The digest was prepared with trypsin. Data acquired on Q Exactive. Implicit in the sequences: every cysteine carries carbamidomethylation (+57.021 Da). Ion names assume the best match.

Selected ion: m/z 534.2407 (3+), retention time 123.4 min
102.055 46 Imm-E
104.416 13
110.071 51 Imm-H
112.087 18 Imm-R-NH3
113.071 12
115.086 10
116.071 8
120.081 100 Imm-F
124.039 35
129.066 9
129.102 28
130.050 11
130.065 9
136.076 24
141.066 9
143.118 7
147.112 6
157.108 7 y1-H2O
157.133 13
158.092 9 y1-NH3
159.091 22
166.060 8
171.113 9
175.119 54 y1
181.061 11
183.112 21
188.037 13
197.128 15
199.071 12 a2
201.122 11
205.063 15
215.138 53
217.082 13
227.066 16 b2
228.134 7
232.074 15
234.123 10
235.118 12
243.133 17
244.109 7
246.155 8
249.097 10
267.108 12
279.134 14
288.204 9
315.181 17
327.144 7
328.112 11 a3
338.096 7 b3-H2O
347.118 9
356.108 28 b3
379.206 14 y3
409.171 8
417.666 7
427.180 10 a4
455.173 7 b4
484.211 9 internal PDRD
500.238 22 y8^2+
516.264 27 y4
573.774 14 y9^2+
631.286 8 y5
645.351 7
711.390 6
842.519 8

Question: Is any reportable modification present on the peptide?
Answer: The answer is yes: cyclisation to pyroglutamate on the N-terminus.

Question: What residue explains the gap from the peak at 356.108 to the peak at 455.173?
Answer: Observed difference: 99.065. Matching residue: valine (V). Residue mass: 99.068.

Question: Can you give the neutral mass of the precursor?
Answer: Applying (m/z − 1.00728) × 3 yields 1599.700 Da.

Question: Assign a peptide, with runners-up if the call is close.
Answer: (pyro)-QDEVFPDRDHFGR, probability 99%

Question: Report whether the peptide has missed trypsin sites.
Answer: The count is 1, after R8.

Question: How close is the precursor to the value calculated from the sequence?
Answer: By calculation the m/z is 534.2428, which means an error of -4.0 ppm.

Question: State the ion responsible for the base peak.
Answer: m/z 120.081 = Imm-F; the immonium ion of phenylalanine.